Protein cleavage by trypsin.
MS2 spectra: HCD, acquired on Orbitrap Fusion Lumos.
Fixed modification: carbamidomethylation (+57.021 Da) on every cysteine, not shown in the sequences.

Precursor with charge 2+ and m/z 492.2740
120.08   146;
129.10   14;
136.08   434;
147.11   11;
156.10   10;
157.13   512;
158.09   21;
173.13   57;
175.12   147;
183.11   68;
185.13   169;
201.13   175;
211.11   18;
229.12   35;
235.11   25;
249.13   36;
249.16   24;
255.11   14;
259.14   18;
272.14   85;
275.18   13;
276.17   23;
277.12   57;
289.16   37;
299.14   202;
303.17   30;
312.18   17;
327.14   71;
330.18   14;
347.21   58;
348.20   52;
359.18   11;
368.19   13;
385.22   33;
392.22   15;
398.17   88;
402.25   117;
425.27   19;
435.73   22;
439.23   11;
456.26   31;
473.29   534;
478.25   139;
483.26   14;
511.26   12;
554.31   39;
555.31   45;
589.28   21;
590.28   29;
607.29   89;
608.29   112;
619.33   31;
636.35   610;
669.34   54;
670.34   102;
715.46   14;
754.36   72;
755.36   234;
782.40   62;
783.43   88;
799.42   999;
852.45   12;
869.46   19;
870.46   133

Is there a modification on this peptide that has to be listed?
The answer is no.

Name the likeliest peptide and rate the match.
AIYYAINR (95%)

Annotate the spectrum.
136.08: imm Y
157.13: a2
158.09: y1-NH3
175.12: y1
185.13: b2
235.11: internal YA
272.14: y2-NH3
289.16: y2
299.14: internal YY-CO
327.14: internal YY
330.18: b3-H2O
348.20: b3
385.22: y3-NH3
398.17: internal YYA
402.25: y3
456.26: y4-NH3
473.29: y4
483.26: precursor-H2O²⁺
511.26: b4
619.33: y5-NH3
636.35: y5
799.42: y6

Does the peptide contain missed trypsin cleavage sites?
Missed sites: 0.

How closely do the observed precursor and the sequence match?
By calculation the m/z is 492.2691, which means an error of +10.0 ppm.